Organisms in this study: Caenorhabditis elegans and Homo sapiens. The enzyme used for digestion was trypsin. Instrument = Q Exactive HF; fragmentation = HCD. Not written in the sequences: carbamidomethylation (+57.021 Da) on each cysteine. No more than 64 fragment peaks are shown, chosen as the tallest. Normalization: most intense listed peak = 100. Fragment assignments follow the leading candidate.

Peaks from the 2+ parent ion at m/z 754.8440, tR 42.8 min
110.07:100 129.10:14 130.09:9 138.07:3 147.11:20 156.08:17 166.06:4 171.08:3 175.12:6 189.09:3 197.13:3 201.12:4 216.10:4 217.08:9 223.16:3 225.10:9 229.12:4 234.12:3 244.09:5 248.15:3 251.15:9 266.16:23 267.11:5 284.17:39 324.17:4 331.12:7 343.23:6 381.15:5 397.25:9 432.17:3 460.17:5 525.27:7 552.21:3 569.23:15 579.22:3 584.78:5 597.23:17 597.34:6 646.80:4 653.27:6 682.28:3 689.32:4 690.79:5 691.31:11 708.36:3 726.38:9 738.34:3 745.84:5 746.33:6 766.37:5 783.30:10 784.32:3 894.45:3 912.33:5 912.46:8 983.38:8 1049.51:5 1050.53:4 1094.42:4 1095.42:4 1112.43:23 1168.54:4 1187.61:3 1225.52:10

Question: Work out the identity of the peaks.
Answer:
147.11 y1
284.17 y2
397.25 y3
597.34 y5
726.38 y6
912.46 y7
1049.51 y8
525.27 y8²⁺
646.80 y10²⁺
217.08 b2
331.12 b3
460.17 b4
597.23 b5
783.30 b6
983.38 b8
1112.43 b9
1225.52 b10
129.10 y1-H2O
130.09 y1-NH3
266.16 y2-H2O
708.36 y6-H2O
894.45 y7-H2O
579.22 b5-H2O
1094.42 b9-H2O
189.09 a2
432.17 a4
569.23 a5
745.84 parent-H2O²⁺
746.33 parent-NH3²⁺
216.10 internal-NE-CO
223.16 internal-IH-CO
244.09 internal-NE
251.15 internal-IH
267.11 internal-EH
381.15 internal-NEH
110.07 imm. H
1095.42 b9-H2O+i

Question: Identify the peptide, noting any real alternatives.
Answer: TDNEHWEAEIHK (confident, 99%)

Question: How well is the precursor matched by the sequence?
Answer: From the calculated m/z, 754.8419, an error of +2.8 ppm follows.

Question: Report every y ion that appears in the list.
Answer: y1, y2, y3, y5, y6, y7, y8 and y10.

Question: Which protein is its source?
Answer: L-lactate dehydrogenase (ldh-1, Q27888, Caenorhabditis elegans), residues 222 to 233.